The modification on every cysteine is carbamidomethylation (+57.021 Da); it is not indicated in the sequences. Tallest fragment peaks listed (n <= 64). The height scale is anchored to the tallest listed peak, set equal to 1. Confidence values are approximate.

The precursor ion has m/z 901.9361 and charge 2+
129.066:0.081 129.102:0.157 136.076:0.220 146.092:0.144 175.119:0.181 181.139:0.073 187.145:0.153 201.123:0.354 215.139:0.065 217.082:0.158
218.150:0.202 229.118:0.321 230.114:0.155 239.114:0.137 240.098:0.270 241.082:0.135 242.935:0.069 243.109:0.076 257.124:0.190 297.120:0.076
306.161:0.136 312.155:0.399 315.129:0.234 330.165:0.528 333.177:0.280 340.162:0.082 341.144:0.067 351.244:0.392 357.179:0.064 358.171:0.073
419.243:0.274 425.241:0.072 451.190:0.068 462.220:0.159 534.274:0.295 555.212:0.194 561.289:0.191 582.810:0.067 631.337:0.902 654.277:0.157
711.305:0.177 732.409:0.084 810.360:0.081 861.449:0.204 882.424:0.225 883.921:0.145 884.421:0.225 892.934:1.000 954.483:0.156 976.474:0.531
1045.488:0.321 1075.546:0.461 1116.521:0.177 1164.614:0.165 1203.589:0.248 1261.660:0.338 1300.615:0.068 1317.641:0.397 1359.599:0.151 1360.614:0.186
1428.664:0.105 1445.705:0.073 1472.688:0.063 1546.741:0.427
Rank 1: QQTQNQVDEVVDIMR
How sure: near certain, 99%
Molecular formula: C73H123N23O28S | Theoretical neutral mass: 1801.8629 Da | Backbone bonds with an ion: 12 of 14 | From protein: Vesicle-associated membrane protein 3 (VAMP3, Q15836) | Organism: Homo sapiens | Neutral mass: 1801.858 Da | Residues the ladder does not order: none
Peak labels:
| m/z | ion |
|---|---|
| 175.119 | y1 |
| 201.123 | EV-CO internal |
| 229.118 | EV internal |
| 230.114 | QT internal |
| 239.114 | b2-H2O |
| 240.098 | b2-NH3 |
| 243.109 | QN internal |
| 257.124 | b2 |
| 306.161 | y2 |
| 340.162 | b3-H2O |
| 341.144 | b3-NH3 |
| 358.171 | b3 |
| 419.243 | y3 |
| 534.274 | y4 |
| 711.305 | b6-NH3 |
| 732.409 | y6 |
| 861.449 | y7 |
| 892.934 | prec-H2O^2+ |
| 976.474 | y8 |
| 1075.546 | y9 |
| 1203.589 | y10 |
| 1300.615 | y11-NH3 |
| 1317.641 | y11 |
| 1428.664 | y12-NH3 |
| 1445.705 | y12 |
| 1546.741 | y13 |

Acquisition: Sample from Homo sapiens. Lysis, acetone precipitation, two-step trypsin digestion, high-pH fractionation into 8 fractions, nano-LC (3 h gradient, C18) on an Orbitrap mass spectrometer, MaxQuant SILAC quantification. Experimental condition: run type: fraction series; material: primary fibroblasts, quiescent; genotype: mixed 1:1: Atg5 knockout and wild type with vector; method: SILAC 13C6 Arg/Lys heavy (wild type) vs light (Atg5-/-), high-pH fractionation, Q Exactive; silac mix: heavy wild type plus vector, light Atg5-/-; fraction: fraction 2. The fragments were produced by HCD.